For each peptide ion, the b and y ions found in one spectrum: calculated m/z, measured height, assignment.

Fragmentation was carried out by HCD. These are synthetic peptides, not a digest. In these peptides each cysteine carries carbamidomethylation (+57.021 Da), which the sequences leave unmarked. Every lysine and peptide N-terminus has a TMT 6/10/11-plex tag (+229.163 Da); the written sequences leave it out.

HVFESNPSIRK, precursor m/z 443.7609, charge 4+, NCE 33
(184.118, 11) [b1++]
(233.652, 6) [b2++]
(277.187, 3) [y5+++]
(307.187, 7) [b3++]
(366.750, 3) [y4++]
(367.229, 100) [b1+]
(371.708, 11) [b4++]
(376.276, 28) [y1+]
(415.224, 4) [b5++]
(415.276, 37) [y5++]
(436.249, 2) [y9+++]
(466.298, 58) [b2+]
(472.298, 17) [y6++]
(515.814, 80) [y7++]
(580.335, 93) [y8++]
(613.366, 7) [b3+]
(653.869, 64) [y9++]
(703.404, 3) [y10++]
(742.409, 4) [b4+]
(943.484, 2) [b6+]

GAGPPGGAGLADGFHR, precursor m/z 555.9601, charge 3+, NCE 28
(175.119, 12) [y1+]
(258.638, 12) [y4++]
(312.178, 9) [y2+]
(316.151, 6) [y5++]
(351.670, 21) [y6++]
(358.229, 3) [b2+]
(408.212, 15) [y7++]
(415.250, 100) [b3+]
(436.722, 30) [y8++]
(459.246, 6) [y3+]
(472.241, 15) [y9++]
(500.752, 9) [y10++]
(512.303, 15) [b4+]
(516.268, 45) [y4+]
(577.789, 3) [y12++]
(626.315, 3) [y13++]
(631.295, 55) [y5+]
(666.377, 18) [b6+]
(702.332, 94) [y6+]
(723.399, 45) [b7+]
(746.381, 3) [b15++]
(794.436, 18) [b8+]
(815.416, 12) [y7+]
(851.457, 64) [b9+]
(872.437, 36) [y8+]
(943.474, 6) [y9+]
(964.541, 6) [b10+]
(1000.496, 3) [y10+]
(1057.517, 12) [y11+]
(1154.570, 12) [y12+]

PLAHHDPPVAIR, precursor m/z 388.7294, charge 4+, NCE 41
(175.119, 57) [y1+]
(262.492, 2) [b5+++]
(278.184, 1) [y5++]
(288.203, 15) [y2+]
(300.835, 4) [b6+++]
(324.705, 4) [b4++]
(327.223, 2) [b1+]
(359.240, 70) [y3+]
(384.224, 2) [y7++]
(393.235, 14) [b5++]
(440.307, 30) [b2+]
(450.748, 100) [b6++]
(458.309, 21) [y4+]
(499.274, 5) [b7++]
(511.344, 54) [b3+]
(555.361, 8) [y5+]
(648.403, 42) [b4+]
(652.414, 2) [y6+]

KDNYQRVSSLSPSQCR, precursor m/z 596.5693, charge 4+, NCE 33
(175.119, 27) [y1+]
(294.218, 8) [b1++]
(324.150, 38) [y5++]
(335.150, 4) [y2+]
(351.731, 100) [b2++]
(367.666, 10) [y6++]
(408.753, 10) [b3++]
(421.912, 22) [b6+++]
(454.935, 2) [b7+++]
(463.208, 7) [y3+]
(483.945, 6) [b8+++]
(490.284, 8) [b4++]
(512.956, 17) [b9+++]
(550.240, 17) [y4+]
(550.651, 23) [b10+++]
(554.314, 12) [b5++]
(579.661, 91) [b11+++]
(641.023, 19) [b13+++]
(647.293, 68) [y5+]
(683.709, 10) [b14+++]
(702.854, 3) [y12++]
(734.325, 24) [y6+]
(737.053, 11) [b15+++]
(768.930, 5) [b9++]
(784.386, 6) [y13++]
(825.472, 6) [b10++]
(841.407, 34) [y14++]
(847.409, 6) [y7+]
(868.988, 11) [b11++]
(898.921, 5) [y15++]
(934.441, 4) [y8+]
(1021.473, 5) [y9+]
(1120.542, 4) [y10+]

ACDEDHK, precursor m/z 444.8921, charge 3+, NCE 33
(257.171, 79) [y2++]
(301.207, 9) [b1+]
(314.684, 35) [y3++]
(376.276, 100) [y1+]
(379.206, 12) [y4++]
(461.238, 9) [b2+]
(479.200, 17) [b6++]
(513.335, 28) [y2+]
(516.734, 9) [y6++]
(576.265, 62) [b3+]
(628.362, 7) [y3+]
(705.307, 23) [b4+]
(820.334, 61) [b5+]

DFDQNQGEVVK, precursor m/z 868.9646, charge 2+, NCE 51
(345.197, 100) [b1+]
(376.276, 25) [y1+]
(475.344, 11) [y2+]
(492.266, 18) [b2+]
(574.413, 3) [y3+]
(607.292, 75) [b3+]
(735.351, 10) [b4+]
(849.394, 6) [b5+]
(977.453, 1) [b6+]
(1034.474, 1) [b7+]

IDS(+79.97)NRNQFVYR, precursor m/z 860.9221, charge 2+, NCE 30
(175.119, 46) [y1+]
(338.182, 10) [y2+]
(343.254, 16) [b1+]
(458.281, 100) [b2+]
(548.786, 9) [y8++]
(584.319, 8) [y4+]
(692.335, 4) [b9++]
(712.378, 7) [y5+]
(826.421, 17) [y6+]
(1096.565, 10) [y8+]
(1263.563, 16) [y9+]

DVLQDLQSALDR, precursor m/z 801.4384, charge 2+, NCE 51
(175.119, 55) [y1+]
(290.146, 7) [y2+]
(345.197, 100) [b1+]
(403.230, 3) [y3+]
(444.266, 42) [b2+]
(474.267, 4) [y4+]
(557.350, 25) [b3+]
(561.299, 3) [y5+]
(685.408, 8) [b4+]
(800.435, 31) [b5+]
(802.442, 7) [y7+]
(913.519, 2) [b6+]